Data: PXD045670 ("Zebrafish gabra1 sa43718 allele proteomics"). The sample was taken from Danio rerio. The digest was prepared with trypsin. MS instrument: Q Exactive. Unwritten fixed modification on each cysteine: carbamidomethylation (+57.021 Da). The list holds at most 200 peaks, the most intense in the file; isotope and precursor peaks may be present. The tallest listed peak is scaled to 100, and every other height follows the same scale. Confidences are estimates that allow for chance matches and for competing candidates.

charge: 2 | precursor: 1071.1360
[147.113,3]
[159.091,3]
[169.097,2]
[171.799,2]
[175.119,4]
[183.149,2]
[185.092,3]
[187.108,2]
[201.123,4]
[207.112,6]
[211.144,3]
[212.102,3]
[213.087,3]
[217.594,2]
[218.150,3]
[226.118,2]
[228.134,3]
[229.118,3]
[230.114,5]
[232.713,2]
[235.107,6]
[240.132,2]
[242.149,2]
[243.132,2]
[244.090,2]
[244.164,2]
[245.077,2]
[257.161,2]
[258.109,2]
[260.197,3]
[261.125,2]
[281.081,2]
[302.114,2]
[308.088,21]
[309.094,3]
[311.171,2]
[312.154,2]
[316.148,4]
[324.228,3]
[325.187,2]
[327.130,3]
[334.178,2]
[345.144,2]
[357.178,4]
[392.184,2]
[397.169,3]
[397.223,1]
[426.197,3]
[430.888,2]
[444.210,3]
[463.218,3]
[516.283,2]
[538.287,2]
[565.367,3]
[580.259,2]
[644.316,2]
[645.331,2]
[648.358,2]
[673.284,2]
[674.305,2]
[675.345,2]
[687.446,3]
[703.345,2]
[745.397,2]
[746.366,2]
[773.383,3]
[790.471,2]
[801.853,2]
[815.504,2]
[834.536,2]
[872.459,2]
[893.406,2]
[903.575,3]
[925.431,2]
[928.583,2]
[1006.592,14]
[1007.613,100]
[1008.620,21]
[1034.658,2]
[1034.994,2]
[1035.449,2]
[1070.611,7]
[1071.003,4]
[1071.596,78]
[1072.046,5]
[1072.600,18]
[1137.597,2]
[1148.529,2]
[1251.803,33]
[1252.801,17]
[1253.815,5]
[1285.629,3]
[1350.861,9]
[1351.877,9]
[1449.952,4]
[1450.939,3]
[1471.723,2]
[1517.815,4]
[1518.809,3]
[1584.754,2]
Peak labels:
1251.80 → y12
1252.80 → y12 iso1
1350.86 → y13
207.11 → a2
235.11 → b2
357.18 → int. LDQ
201.12 → y2-NH3
1449.95 → y14
147.11 → y1
463.22 → b4
324.23 → int. PIL
444.21 → int. DQTV
773.38 → b7-H2O
218.15 → y2
687.45 → y7
565.37 → int. PILLQ
872.46 → b8-H2O
815.50 → y8
392.18 → int. YLD
928.58 → y9
Candidate: AYLDQTVVPILLQGLSVLAK
Posterior probability: 99%
Formula: C100H169N23O28
Error: +3.1 ppm
Matched intensity: 21%
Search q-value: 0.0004
From protein: Protein dpy-30 homolog (dpy30, B8JMZ3)
Protein positions: 62-81
Protein's organism: Danio rerio
Residues whose order the peaks leave open: A1-Y2, L3-D4, Q5-T6, P9-L11, G14-L18